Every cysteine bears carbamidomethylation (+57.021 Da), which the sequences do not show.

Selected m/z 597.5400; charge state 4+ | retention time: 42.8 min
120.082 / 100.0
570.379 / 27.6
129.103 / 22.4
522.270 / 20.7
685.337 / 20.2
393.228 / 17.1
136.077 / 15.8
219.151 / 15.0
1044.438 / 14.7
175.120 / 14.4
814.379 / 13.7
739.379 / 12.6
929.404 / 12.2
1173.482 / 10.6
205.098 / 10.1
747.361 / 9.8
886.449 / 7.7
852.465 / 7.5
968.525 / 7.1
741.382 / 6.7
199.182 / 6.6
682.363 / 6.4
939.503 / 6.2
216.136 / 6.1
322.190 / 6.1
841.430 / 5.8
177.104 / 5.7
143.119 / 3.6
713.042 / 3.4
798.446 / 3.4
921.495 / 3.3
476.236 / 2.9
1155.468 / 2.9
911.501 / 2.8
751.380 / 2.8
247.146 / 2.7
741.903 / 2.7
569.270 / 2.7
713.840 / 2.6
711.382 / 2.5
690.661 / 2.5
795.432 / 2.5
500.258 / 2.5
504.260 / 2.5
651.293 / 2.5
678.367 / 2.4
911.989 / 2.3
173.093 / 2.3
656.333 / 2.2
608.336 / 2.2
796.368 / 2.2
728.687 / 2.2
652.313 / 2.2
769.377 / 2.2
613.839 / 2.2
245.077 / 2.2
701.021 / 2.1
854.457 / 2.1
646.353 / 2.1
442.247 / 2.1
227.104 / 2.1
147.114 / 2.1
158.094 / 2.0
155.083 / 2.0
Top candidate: FGIDRPAELSKEDDEYEAFR, secure
PTMs: none
Formula: C105H155N27O37
Monoisotopic mass: 2386.1077 Da
Matched intensity: 61%
Cleavages seen: 15 of 19
From protein: SURP and G-patch domain-containing protein 1 (SUGP1, Q8IWZ8)
Location: 604-623
Organism: Homo sapiens
Observed mass: 2386.131 Da
Peak assignments: 120.082 (Imm-F), 136.077 (Imm-Y), 158.094 (y1-17), 175.120 (y1), 177.104 (a2), 205.098 (b2), 216.136 (internal-SK), 245.077 (internal-ED), 322.190 (y2), 393.228 (y3), 442.247 (internal-GIDR), 504.260 (y4-18), 522.270 (y4), 651.293 (y10^2+), 652.313 (y16^3+), 685.337 (y5), 690.661 (y17^3+), 747.361 (y19^3+), 796.368 (y6-18), 814.379 (y6), 886.449 (b8), 929.404 (y7), 1044.438 (y8), 1155.468 (y9-18), 1173.482 (y9)

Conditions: Sample organism: Homo sapiens. Fragmentation used: HCD.